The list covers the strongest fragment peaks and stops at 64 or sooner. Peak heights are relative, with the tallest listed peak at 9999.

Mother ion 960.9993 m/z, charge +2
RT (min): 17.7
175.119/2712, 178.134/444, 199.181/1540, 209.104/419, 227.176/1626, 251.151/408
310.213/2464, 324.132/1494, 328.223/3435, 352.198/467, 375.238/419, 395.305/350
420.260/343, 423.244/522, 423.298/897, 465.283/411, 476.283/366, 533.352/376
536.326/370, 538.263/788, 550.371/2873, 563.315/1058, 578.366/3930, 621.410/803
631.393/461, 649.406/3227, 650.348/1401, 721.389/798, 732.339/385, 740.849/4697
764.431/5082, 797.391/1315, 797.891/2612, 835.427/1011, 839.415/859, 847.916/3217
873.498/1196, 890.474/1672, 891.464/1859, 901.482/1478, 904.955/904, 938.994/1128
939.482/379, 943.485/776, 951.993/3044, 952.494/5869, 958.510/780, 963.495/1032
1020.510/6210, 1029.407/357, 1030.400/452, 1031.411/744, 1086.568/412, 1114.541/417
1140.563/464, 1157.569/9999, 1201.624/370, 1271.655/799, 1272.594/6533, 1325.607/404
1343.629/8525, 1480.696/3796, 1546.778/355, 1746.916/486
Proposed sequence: ILTLHADHGQNASSTTVR
Certainty: confident, 99%
Alternative assignments: none found
Modified residues: none
Formula: C80H133N27O28
Precursor error: +1.4 ppm
Source protein: Citrate synthase (gltA, Q9ZN37)
Organism: Helicobacter pylori
Measured neutral mass: 1919.984 Da
Residues the ladder does not order: T16-V17
Peak labels:
175.119/2712 "y1", 178.134/444 "?", 199.181/1540 "a2", 209.104/419 "internal-HA", 227.176/1626 "b2", 251.151/408 "internal-LH"
310.213/2464 "b3-H2O", 324.132/1494 "internal-HAD", 328.223/3435 "b3", 352.198/467 "internal-TLH", 375.238/419 "y3", 395.305/350 "?"
420.260/343 "?", 423.244/522 "?", 423.298/897 "b4-H2O", 465.283/411 "internal-LTLH", 476.283/366 "y4", 533.352/376 "?"
536.326/370 "?", 538.263/788 "?", 550.371/2873 "a5", 563.315/1058 "y5", 578.366/3930 "b5", 621.410/803 "a6"
631.393/461 "b6-H2O", 649.406/3227 "b6", 650.348/1401 "y6", 721.389/798 "y7", 732.339/385 "y14-NH3++", 740.849/4697 "y14++"
764.431/5082 "b7", 797.391/1315 "y15++", 797.891/2612 "?", 835.427/1011 "y8", 839.415/859 "?", 847.916/3217 "y16++"
873.498/1196 "a8", 890.474/1672 "?", 891.464/1859 "?", 901.482/1478 "b8", 904.955/904 "?", 938.994/1128 "?"
939.482/379 "?", 943.485/776 "?", 951.993/3044 "precursor-H2O++", 952.494/5869 "precursor-NH3++", 958.510/780 "b9", 963.495/1032 "y9"
1020.510/6210 "y10", 1029.407/357 "?", 1030.400/452 "?", 1031.411/744 "?", 1086.568/412 "b10", 1114.541/417 "?"
1140.563/464 "?", 1157.569/9999 "y11", 1201.624/370 "?", 1271.655/799 "b12", 1272.594/6533 "y12", 1325.607/404 "y13-H2O"
1343.629/8525 "y13", 1480.696/3796 "y14", 1546.778/355 "b15", 1746.916/486 "?"

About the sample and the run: Sample details: organism: Helicobacter pylori. Protease for the digest: trypsin.